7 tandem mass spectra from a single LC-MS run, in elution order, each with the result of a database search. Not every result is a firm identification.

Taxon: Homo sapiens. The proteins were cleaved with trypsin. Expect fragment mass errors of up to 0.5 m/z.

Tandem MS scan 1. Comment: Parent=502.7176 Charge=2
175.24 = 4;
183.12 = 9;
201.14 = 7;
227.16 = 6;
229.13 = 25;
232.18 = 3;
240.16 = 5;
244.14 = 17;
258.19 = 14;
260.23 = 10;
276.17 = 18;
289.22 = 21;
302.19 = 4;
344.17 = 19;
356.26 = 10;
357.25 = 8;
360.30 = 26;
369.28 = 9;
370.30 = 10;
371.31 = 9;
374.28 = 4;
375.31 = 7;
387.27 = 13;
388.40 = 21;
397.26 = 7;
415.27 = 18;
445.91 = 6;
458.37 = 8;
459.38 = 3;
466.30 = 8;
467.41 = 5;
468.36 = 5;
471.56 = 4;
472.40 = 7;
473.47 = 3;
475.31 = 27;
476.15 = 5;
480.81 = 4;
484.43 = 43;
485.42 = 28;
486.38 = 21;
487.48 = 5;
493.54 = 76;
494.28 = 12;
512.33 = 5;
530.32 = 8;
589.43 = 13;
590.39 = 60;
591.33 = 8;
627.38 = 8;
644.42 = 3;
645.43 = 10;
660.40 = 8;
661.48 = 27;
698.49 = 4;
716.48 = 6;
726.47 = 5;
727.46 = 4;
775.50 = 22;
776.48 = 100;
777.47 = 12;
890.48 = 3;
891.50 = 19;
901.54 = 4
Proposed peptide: LDDAN(+0.98)DAGGR
Assignment confidence: confident
Fragment matches:
  776.48 y(8)
  493.54 precursor-H2O++
  590.39 y(6)
  475.31 y(5)
  661.48 y(7)
  360.30 y(4)
  229.13 b(2)
  289.22 y(3)
  344.17 b(3)
  891.50 y(9)
  415.27 b(4)
  387.27 a(4)
  777.47 y(8) isotope
  645.43 b(6)
  591.33 y(6) isotope
  627.38 b(6)-H2O
  530.32 b(5)
  458.37 y(5)-NH3
  201.14 a(2)
  397.26 b(4)-H2O
  716.48 b(7)
  476.15 y(5) isotope
  512.33 b(5)-H2O
  698.49 b(7)-H2O
  175.24 y(1)
  232.18 y(2)
  644.42 y(7)-NH3

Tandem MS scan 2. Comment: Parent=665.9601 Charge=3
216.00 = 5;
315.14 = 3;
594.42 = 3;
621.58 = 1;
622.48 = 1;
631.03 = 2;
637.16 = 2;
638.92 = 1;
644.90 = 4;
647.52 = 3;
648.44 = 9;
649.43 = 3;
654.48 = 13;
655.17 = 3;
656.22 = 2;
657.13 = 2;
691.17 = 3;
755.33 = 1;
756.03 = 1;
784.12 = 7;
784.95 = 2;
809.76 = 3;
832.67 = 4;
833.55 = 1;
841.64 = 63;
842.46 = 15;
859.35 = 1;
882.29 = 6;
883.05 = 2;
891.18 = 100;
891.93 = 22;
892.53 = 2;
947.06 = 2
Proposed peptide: SQVN(+0.98)GEAGSYEM(+15.99)TNQHVK
Assignment confidence: likely
Alternative assignments: SQVNGEAGSYEM(+15.99)TNQ(+0.98)HVK [unlikely]; SQVNGEAGSYEM(+15.99)TN(+0.98)QHVK [unlikely]
Fragment matches, assuming the first:
  891.18 y(16)++
  841.64 y(15)++
  784.12 y(14)++
  216.00 b(2)
  691.17 y(12)++
  315.14 b(3)
  655.17 y(11)++
  594.42 y(16)+++

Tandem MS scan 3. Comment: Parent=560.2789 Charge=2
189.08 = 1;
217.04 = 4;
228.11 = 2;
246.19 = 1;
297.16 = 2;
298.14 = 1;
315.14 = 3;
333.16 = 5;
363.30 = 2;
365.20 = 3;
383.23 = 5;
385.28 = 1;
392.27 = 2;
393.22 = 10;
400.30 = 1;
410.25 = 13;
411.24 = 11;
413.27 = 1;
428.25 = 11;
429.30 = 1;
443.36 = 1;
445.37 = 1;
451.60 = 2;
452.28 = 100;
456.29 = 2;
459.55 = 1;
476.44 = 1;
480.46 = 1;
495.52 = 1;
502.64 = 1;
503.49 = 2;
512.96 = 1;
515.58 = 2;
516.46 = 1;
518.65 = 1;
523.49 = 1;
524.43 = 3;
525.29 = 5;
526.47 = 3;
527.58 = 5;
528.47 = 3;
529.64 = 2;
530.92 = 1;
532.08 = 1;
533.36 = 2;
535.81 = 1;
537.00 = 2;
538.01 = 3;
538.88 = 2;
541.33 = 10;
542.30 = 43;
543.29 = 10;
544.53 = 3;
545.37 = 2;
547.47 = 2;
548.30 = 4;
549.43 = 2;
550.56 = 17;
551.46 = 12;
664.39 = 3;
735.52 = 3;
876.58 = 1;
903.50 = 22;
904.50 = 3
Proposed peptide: SQ(+0.98)PAASTLESK
Assignment confidence: probable
Fragment matches:
  452.28 y(9)++
  903.50 y(9)
  428.25 a(5)
  543.29 b(6)
  525.29 b(6)-H2O
  217.04 b(2)
  664.39 y(6)
  735.52 y(7)
  904.50 y(9) isotope
  297.16 b(3)-NH3

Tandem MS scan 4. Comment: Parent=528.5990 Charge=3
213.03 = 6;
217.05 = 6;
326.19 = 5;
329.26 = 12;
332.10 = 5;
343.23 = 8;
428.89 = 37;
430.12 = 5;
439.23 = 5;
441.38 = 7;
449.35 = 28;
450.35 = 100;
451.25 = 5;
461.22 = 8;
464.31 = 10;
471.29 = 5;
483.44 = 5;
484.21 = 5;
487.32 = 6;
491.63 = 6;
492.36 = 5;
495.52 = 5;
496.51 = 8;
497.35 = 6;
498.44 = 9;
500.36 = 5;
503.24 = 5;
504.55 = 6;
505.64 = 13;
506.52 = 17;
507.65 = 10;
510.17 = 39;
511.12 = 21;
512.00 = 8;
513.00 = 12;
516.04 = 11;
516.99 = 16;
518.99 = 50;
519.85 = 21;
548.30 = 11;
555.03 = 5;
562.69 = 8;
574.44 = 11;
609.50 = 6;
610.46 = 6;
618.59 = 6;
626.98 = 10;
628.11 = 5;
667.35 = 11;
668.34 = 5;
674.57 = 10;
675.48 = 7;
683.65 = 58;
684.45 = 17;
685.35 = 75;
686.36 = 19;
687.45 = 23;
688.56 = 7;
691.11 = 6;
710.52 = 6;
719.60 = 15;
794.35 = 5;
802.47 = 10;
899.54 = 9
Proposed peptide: FREDHPDLIQ(+0.98)NAK
Assignment confidence: probable
Alternative assignments: FREDHPDLIQN(+0.98)AK [unlikely]
Fragment matches, assuming the first:
  450.35 y(8)++
  685.35 b(5)
  683.65 b(11)++
  518.99 y(9)++
  449.35 b(7)++
  687.45 y(6)
  686.36 b(5) isotope
  719.60 b(12)++
  505.64 b(8)++
  574.44 y(5)
  548.30 b(4)
  667.35 b(5)-H2O
  626.98 b(10)++
  802.47 y(7)
  899.54 y(8)
  461.22 y(4)
  688.56 y(6) isotope
  332.10 y(3)

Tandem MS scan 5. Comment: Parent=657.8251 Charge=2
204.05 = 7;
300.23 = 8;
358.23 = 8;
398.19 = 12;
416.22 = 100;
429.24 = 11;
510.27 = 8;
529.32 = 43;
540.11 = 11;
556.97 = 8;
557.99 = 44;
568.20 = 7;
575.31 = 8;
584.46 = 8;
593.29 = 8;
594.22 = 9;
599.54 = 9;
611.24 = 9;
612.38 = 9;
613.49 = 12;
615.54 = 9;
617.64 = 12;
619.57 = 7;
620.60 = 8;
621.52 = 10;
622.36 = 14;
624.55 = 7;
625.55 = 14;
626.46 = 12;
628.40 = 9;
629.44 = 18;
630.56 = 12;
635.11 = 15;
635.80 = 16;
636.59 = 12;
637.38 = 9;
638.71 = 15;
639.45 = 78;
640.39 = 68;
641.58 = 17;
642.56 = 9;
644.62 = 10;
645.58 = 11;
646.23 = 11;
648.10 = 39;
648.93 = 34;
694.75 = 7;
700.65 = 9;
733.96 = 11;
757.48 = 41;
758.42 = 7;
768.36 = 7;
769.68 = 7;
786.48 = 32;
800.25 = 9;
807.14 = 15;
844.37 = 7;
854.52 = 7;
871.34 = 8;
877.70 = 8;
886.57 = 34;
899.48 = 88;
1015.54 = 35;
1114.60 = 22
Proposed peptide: AEVEQ(+0.98)VELPDGK
Assignment confidence: probable
Fragment matches:
  416.22 y(4)
  899.48 b(8)
  557.99 y(10)++
  529.32 y(5)
  757.48 y(7)
  1015.54 y(9)
  886.57 y(8)
  786.48 b(7)
  1114.60 y(10)
  622.36 y(11)++
  398.19 y(4)-H2O
  613.49 y(11)-H2O++
  429.24 b(4)
  300.23 b(3)
  204.05 y(2)
  768.36 b(7)-H2O

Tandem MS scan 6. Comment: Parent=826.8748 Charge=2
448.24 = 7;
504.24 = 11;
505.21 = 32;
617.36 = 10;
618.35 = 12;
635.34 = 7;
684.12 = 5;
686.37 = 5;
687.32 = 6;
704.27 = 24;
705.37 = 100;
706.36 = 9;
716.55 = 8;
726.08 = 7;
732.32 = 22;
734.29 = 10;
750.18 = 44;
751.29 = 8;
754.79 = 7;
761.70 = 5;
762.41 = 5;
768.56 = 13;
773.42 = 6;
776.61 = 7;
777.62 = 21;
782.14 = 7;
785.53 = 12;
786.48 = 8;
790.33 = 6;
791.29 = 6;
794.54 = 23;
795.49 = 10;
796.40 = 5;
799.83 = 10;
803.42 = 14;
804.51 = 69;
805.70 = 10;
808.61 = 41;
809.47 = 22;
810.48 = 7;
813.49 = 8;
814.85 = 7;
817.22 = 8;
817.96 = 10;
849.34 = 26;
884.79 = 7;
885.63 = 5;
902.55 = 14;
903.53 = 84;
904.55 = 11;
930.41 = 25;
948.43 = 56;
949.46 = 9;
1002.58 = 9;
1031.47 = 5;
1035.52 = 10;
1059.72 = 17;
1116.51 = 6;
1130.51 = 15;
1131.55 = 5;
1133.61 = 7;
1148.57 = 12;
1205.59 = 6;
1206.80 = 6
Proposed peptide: DSEDM(+15.99)GVVVSLGTGN(+0.98)R
Assignment confidence: probable
Fragment matches:
  705.37 y(7)
  903.53 y(9)
  804.51 y(8)
  948.43 b(9)
  750.18 b(7)
  505.21 y(5)
  849.34 b(8)
  930.41 b(9)-H2O
  732.32 b(7)-H2O
  1059.72 y(11)
  1130.51 b(11)-H2O
  1148.57 b(11)
  618.35 y(6)
  904.55 y(9) isotope
  817.96 precursor-H2O++
  805.70 y(8) isotope
  1035.52 b(10)
  1002.58 y(10)
  706.36 y(7) isotope
  949.46 b(9) isotope
  751.29 b(7) isotope
  448.24 y(4)
  687.32 y(7)-H2O
  1205.59 b(12)
  1131.55 b(11)-H2O isotope

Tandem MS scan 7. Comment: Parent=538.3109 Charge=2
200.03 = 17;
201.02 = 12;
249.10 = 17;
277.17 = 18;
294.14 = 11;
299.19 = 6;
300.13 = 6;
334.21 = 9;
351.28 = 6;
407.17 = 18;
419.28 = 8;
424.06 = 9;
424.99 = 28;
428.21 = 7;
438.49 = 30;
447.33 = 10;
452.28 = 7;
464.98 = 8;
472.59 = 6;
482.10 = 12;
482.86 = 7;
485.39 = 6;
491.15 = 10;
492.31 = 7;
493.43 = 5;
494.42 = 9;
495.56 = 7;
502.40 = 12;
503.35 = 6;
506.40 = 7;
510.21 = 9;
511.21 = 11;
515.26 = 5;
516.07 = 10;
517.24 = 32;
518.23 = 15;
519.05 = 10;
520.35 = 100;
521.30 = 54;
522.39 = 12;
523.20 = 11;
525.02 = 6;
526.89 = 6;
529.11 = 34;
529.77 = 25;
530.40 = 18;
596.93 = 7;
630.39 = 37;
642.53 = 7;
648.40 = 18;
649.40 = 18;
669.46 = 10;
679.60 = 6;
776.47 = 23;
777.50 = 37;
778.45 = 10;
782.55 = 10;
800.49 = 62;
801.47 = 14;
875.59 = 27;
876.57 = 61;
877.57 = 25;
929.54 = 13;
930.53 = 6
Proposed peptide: AQVQ(+0.98)LQLFK
Assignment confidence: likely
Alternative assignments: AQ(+0.98)VQLQLFK [unlikely]; AQVQLQ(+0.98)LFK [unlikely]
Fragment matches, assuming the first:
  876.57 y(7)
  777.50 y(6)
  529.11 precursor-H2O++
  877.57 y(7) isotope
  277.17 y(2)-NH3
  648.40 y(5)
  407.17 y(3)
  200.03 b(2)
  929.54 b(8)
  294.14 y(2)
  782.55 b(7)
  778.45 y(6) isotope
  669.46 b(6)
  428.21 b(4)
  930.53 b(8) isotope
  299.19 b(3)